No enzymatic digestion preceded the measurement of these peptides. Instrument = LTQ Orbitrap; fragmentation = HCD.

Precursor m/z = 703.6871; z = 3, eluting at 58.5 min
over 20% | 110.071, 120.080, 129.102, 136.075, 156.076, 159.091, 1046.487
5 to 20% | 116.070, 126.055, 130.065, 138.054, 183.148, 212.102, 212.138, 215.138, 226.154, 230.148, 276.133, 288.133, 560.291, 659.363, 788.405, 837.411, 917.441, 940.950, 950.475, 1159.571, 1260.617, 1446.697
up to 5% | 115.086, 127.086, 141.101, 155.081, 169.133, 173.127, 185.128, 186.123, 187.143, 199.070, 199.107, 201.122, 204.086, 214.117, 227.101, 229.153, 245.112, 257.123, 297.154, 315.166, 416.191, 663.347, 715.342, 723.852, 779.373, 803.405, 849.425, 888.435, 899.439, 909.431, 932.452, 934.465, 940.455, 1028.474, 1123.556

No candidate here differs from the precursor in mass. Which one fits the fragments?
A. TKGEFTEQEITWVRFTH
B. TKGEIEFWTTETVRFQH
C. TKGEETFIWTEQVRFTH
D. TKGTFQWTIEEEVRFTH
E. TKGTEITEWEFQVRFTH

D = TKGTFQWTIEEEVRFTH. b and y ions matched: 6 for A, 3 for B, 6 for C, 16 for D and 6 for E.

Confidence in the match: 98%
Fragment assignments: [(110.07, "imm. H"), (120.08, "imm. F"), (156.08, "y1"), (159.09, "imm. W"), (186.12, "KG internal"), (187.14, "TI-CO internal"), (212.14, "b2-H2O"), (215.14, "TI internal"), (230.15, "b2"), (257.12, "y2"), (276.13, "FQ internal"), (288.13, "WT internal"), (416.19, "QWT internal"), (560.29, "y4"), (659.36, "y5"), (663.35, "b6"), (715.34, "y11-NH3^2+"), (723.85, "y11^2+"), (779.37, "y12-NH3^2+"), (788.41, "y6"), (849.43, "b7"), (899.44, "y7-H2O"), (917.44, "y7"), (932.45, "b8-H2O"), (940.46, "y15^2+"), (940.95, "y15^2+ iso1"), (950.48, "b8"), (1028.47, "y8-H2O"), (1046.49, "y8"), (1159.57, "y9"), (1260.62, "y10"), (1446.70, "y11")]